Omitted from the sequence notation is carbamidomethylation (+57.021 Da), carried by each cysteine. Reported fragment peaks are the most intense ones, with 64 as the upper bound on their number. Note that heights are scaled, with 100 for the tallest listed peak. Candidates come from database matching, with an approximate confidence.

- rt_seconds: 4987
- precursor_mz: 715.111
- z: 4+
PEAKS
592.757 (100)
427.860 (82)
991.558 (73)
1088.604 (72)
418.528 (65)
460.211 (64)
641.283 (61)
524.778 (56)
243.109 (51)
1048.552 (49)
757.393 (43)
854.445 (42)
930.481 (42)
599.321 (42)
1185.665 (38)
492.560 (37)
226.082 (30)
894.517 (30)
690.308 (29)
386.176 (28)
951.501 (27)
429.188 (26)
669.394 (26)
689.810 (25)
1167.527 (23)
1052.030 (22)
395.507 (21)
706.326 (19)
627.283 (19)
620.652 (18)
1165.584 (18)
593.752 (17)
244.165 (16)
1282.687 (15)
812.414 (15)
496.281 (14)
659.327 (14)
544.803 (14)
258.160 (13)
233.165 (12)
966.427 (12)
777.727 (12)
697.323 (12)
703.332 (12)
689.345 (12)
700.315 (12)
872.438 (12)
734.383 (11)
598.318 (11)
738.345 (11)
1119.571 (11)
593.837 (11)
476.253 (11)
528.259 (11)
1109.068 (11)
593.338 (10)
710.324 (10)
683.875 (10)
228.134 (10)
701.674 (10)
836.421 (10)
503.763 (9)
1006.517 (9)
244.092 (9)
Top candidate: NQWVNLNEPEEEKKAPPPPPTSMPK - 90%
PTMs: none; Molecular formula: C127H197N33O40S; Calculated monoisotopic mass: 2856.4116 Da; Explained intensity: 31%; Bonds covered: 11 of 24; Stretches of unproven order: N1-Q2, N5-L6, N7-E8, P9-K14, P19-M23, P24-K25
What each peak is: b2-NH3+ = 226.08; b2+ = 243.11; y2+ = 244.17; b3+ = 429.19; y9++ = 476.25; y10++ = 524.78; b4+ = 528.26; y17+++ = 620.65; y19+++ = 701.67; b6-NH3+ = 738.35; y7+ = 757.39; y8-H2O+ = 836.42; y8+ = 854.45; y23+++ = 872.44; y17++ = 930.48; y9+ = 951.50; y10+ = 1048.55; y19++ = 1052.03; y11+ = 1119.57; y21++ = 1165.58

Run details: Taxonomy: Homo sapiens. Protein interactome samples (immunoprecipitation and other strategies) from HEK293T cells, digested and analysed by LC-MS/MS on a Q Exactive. Experimental condition: strain: HEK293T; material: cells. The sample was digested using trypsin. Precursors were fragmented using HCD.